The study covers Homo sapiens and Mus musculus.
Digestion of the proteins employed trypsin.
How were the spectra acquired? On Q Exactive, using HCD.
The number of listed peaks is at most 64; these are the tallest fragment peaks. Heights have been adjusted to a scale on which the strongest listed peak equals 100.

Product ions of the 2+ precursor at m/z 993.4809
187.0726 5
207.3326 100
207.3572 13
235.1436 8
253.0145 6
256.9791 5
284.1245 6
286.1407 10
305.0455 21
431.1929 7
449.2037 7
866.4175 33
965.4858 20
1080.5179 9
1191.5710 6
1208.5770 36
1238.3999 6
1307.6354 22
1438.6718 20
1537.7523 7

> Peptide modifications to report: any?
Affirmative: carbamidomethylation on C16.

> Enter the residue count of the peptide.
Residue count: 18.

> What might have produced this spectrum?
EGVYVMVGADVPFSSC(+57.02)LR, 0.99

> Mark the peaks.
- 187.0726: b2
- 286.1407: b3
- 431.1929: b4-18
- 449.2037: b4
- 866.4175: y7
- 965.4858: y8
- 1080.5179: y9
- 1208.5770: y11
- 1307.6354: y12
- 1438.6718: y13
- 1537.7523: y14

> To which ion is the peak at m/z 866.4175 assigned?
Peak m/z 866.4175 -> y7: the last 7 residues (PFSSCLR), charge 1+.

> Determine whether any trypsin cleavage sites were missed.
No, none.

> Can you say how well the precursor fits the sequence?
Calc. m/z 993.4766, error +4.3 ppm.